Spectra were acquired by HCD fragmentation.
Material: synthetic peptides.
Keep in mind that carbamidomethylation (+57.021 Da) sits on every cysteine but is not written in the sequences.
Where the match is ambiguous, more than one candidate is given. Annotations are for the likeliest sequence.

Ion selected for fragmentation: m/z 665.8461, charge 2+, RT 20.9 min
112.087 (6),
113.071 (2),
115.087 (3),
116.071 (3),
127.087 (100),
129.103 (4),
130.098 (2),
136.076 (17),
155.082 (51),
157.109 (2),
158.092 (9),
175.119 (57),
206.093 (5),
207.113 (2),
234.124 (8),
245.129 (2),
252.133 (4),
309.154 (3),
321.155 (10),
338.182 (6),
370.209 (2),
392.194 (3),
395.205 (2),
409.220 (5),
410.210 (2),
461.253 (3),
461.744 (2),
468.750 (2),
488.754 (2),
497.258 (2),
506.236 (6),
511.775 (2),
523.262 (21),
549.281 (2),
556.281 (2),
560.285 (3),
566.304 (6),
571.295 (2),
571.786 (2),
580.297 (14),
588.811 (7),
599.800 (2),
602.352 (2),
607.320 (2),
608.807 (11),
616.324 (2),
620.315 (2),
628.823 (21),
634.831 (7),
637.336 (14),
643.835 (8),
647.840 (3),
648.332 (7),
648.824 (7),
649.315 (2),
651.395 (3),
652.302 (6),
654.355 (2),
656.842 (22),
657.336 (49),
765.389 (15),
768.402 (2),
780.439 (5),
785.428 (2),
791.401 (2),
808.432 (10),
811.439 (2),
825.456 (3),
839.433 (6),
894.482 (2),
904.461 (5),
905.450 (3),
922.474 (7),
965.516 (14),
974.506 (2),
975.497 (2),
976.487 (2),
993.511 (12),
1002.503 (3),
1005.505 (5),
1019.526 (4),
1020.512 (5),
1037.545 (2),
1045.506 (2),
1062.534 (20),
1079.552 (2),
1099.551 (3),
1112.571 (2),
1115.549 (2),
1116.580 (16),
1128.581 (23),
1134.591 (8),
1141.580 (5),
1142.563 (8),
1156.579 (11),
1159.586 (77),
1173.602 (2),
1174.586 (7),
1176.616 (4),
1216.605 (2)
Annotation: imm. R-NH3 (112.087); a2 (127.087); imm. Y (136.076); b2 (155.082); y1-H2O (157.109); y1-NH3 (158.092); y1 (175.119); b3-H2O (234.124); b3 (252.133); b4 (309.154); y2-NH3 (321.155); y2 (338.182); b5-H2O (392.194); y3 (409.220); y7²⁺ (461.253); b9²⁺ (461.744); b10²⁺ (497.258); y4-NH3 (506.236); y8²⁺ (511.775); y4 (523.262); b6-NH3 (549.281); b6 (566.304); y10-NH3²⁺ (580.297); y10²⁺ (588.811); y11-NH3²⁺ (628.823); y11²⁺ (637.336); y5 (652.302); internal PGTRLE (654.355); prec-H2O²⁺ (656.842); prec-NH3²⁺ (657.336); y6 (765.389); a8 (780.439); b8-NH3 (791.401); b8 (808.432); a9 (894.482); b9-H2O (904.461); b9-NH3 (905.450); b9 (922.474); a10 (965.516); b10-H2O (975.497); b10-NH3 (976.487); b10 (993.511); y8-NH3 (1005.505); y9-NH3 (1062.534); y9 (1079.552); a11 (1128.581); b11 (1156.579); y10-NH3 (1159.586); y10 (1176.616)
Rank 1: GPPGTRLENAYR
Estimated probability: 99%
Runners-up: none
Calculated mass: 1329.6789 Da